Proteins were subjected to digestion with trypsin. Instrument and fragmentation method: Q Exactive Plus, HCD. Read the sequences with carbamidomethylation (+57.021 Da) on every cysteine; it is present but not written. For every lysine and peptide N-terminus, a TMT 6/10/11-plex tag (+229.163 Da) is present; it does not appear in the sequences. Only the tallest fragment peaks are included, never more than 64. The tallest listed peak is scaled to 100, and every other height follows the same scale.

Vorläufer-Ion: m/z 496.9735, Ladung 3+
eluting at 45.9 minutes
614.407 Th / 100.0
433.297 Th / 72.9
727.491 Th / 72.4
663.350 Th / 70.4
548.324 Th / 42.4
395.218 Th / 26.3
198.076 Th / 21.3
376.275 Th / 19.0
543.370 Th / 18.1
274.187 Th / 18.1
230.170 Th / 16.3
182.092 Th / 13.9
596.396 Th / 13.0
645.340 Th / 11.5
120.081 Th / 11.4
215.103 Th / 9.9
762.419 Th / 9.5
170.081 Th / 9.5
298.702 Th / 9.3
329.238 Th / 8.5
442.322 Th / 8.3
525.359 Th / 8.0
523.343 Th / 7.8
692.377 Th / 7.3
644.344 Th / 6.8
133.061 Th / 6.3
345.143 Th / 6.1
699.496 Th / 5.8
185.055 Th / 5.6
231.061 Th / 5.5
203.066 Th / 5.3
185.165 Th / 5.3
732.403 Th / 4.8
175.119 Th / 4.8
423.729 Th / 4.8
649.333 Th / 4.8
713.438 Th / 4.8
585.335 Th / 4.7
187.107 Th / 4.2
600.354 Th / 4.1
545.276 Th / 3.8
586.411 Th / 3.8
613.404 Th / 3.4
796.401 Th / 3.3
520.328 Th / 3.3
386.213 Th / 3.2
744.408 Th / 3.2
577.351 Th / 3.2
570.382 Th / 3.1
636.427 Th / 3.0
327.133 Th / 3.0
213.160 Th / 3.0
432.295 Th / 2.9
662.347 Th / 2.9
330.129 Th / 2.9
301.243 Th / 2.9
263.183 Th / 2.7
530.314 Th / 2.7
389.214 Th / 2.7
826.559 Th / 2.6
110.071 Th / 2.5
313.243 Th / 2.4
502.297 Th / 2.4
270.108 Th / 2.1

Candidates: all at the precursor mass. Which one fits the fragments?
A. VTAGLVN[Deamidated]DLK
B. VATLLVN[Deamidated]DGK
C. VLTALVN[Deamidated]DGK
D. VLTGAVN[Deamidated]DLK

Answer: C
b and y ions that find a matching peak: 3 for A, 9 for B, 11 for C and 4 for D.

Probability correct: 0.99
Ion assignments:
mz,ion
185.165,internal LV-CO
187.107,internal VN[Deamidated]-CO
203.066,internal N[Deamidated]D-CO
213.160,internal LV
215.103,internal VN[Deamidated]
230.170,whole tag
231.061,internal N[Deamidated]D
301.243,a1+
329.238,b1+
330.129,internal VN[Deamidated]D
376.275,y1+
433.297,y2+
442.322,b2+
525.359,b3-H2O+
530.314,y3-H2O+
543.370,b3+
548.324,y3+
586.411,a4+
596.396,b4-H2O+
614.407,b4+
645.340,y4-H2O+
663.350,y4+
699.496,a5+
727.491,b5+
744.408,y5-H2O+
762.419,y5+
826.559,b6+